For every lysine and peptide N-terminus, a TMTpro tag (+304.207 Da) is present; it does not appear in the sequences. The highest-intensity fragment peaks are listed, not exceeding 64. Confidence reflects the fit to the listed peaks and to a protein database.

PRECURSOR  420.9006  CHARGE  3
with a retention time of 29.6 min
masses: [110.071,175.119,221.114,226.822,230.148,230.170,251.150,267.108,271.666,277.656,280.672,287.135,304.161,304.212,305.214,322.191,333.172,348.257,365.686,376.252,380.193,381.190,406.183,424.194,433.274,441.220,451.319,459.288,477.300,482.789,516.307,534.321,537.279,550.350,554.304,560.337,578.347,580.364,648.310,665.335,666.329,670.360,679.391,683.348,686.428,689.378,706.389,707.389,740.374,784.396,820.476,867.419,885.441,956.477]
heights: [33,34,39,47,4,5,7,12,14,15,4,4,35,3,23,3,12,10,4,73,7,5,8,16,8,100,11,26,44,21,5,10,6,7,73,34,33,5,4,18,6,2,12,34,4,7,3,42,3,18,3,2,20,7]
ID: ATTELHER (very strong, 99%)
PTMs: only the fixed ones | Calculated monoisotopic mass: 1259.6795 Da | Mass error: +0.4 ppm | Matched intensity: 81% | Bond coverage: 7 of 7 | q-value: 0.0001 | Observed mass: 1259.680 Da
Explained peaks: immonium H = 110.071; y1+ = 175.119; y3++ = 221.114; internal LH = 251.150; internal HE = 267.108; y4++ = 277.656; y2-NH3+ = 287.135; y2+ = 304.161; whole tag = 305.214; y5-H2O++ = 333.172; a1+ = 348.257; b1+ = 376.252; internal ELH = 380.193; y3-NH3+ = 424.194; y3+ = 441.220; b2-H2O+ = 459.288; b2+ = 477.300; y4-NH3+ = 537.279; a3+ = 550.350; y4+ = 554.304; b3-H2O+ = 560.337; b3+ = 578.347; y5-H2O+ = 665.335; a4+ = 679.391; y5+ = 683.348; b4-H2O+ = 689.378; b4+ = 707.389; y6+ = 784.396; b5+ = 820.476; y7+ = 885.441

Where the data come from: Digestion enzyme: trypsin. Instrument: Orbitrap Fusion Lumos.